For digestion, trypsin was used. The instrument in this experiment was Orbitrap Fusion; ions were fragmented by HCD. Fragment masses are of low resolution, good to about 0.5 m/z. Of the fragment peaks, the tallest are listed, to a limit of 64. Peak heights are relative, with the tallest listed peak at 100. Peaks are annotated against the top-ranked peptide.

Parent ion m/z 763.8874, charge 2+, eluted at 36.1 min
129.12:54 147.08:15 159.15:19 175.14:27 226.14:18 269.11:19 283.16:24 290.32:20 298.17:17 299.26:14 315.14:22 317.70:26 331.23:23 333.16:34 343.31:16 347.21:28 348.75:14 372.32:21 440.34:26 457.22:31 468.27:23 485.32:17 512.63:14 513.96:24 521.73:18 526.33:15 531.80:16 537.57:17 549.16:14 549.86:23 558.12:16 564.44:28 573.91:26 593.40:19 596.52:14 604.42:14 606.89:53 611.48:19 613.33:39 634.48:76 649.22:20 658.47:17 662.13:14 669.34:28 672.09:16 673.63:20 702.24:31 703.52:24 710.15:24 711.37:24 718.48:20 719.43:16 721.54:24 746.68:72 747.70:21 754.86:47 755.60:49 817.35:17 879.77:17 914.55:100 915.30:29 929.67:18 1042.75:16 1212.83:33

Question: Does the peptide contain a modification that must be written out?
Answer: No reportable modification.

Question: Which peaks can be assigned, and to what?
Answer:
y9 914.55
y12++ 606.89
precursor-H2O++ 754.86
b5 613.33
y12 1212.83
y7 702.24
a4 457.22
y1 175.14
b4-NH3 468.27
b2 315.14
b3 372.32
y2 290.32
y10++ 521.73
b4 485.32
y8 817.35
b2-NH3 298.17
y10 1042.75

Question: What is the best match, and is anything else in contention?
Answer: WQGLKPDGQGVADR, very high

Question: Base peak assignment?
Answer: m/z 914.55 is identified as y9, representing the last 9 residues (PDGQGVADR), charge 1+.

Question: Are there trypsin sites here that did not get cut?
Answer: None were missed.

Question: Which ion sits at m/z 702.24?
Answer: m/z: 702.24 | Ion: y7 | Description: the last 7 residues (GQGVADR), charge 1+